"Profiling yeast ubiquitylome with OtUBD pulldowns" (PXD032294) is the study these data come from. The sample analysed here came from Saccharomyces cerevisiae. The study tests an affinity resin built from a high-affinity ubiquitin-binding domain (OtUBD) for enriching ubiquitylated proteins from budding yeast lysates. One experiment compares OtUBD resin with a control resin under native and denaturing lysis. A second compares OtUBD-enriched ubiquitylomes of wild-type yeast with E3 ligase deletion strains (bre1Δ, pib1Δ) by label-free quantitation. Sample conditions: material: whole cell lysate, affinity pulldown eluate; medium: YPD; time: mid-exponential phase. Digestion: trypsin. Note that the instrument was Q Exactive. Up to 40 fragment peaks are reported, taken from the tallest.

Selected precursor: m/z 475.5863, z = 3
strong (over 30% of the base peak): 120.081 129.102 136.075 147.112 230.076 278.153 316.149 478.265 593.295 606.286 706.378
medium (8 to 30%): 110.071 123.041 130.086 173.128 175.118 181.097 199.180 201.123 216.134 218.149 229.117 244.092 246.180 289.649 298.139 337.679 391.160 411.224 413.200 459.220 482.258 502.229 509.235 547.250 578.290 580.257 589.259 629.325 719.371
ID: SKENFILDSLMK - confident
Modifications: none | Calculated mass: 1423.7381 Da | Mass error: -0.7 ppm | Share of listed intensity explained: 72% | Protein: Nucleoporin NUP192 (NUP192, P47054)
Fragment ions:
mz,ion
120.081,imm(F)
129.102,y1-H2O
130.086,y1-NH3
147.112,y1
173.128,internal SL-CO
201.123,internal SL
216.134,b2
229.117,internal LD
244.092,internal EN
278.153,y2
298.139,internal LDS-H2O
316.149,internal LDS
391.160,internal ENF
459.220,b4
478.265,y4
578.290,a5
589.259,b5-NH3
593.295,y5
606.286,b5
706.378,y6
719.371,b6